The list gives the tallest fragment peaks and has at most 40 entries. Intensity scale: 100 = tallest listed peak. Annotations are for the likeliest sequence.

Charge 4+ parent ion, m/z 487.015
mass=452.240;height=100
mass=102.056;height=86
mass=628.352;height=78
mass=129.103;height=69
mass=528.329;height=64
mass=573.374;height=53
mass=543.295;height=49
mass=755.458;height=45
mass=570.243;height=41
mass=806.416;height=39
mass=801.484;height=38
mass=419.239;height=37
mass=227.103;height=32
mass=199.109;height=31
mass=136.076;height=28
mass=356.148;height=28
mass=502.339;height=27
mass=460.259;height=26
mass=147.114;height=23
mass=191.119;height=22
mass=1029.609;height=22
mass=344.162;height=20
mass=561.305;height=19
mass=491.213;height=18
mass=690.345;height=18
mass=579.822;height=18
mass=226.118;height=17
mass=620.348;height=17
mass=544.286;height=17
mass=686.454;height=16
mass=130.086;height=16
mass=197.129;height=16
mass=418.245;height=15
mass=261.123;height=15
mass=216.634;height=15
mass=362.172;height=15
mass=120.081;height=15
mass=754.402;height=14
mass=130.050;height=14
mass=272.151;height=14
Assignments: 147.11 = y1, 502.34 = y4, 573.37 = y5, 686.45 = y6, 801.48 = y7, 1029.61 = y9, 579.82 = y10++, 628.35 = y11++, 419.24 = y11+++, 460.26 = b4, 561.31 = b5, 690.35 = b6, 129.10 = y1-H2O, 130.09 = y1-NH3, 543.30 = b5-H2O, 544.29 = b5-NH3, 272.15 = b5-H2O++, 199.11 = int EP-CO, 227.10 = int EP, 261.12 = int PY, 344.16 = int PYT-H2O, 356.15 = int EPE, 362.17 = int PYT, 491.21 = int PYTE, 570.24 = int PEEVD, 102.06 = immonium E, 136.08 = immonium Y
Best match: KAPYTEPEEVDIANKIK, near certain
Monoisotopic mass: 1944.0204 Da
Explained intensity: 69%
Cleavages seen: 10 of 16
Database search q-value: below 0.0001
Protein match: CoB--CoM heterodisulfide reductase 1 iron-sulfur subunit A (DEACI_0457, A0A8S0W1S7)
Location: 185-201
Observed mass: 1944.031 Da

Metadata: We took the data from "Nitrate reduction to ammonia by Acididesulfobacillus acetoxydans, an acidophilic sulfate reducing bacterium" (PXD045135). The sample originates from Acididesulfobacillus acetoxydans. Sample details: strain: DSM 29876; material: cells; medium: anoxic basal medium with glycerol and yeast extract; time: mid-exponential phase; treatment: sulfate as electron acceptor (20 mM sulfate). The sample was digested using trypsin. The instrument in this experiment was Orbitrap Exploris 480; ions were fragmented by HCD.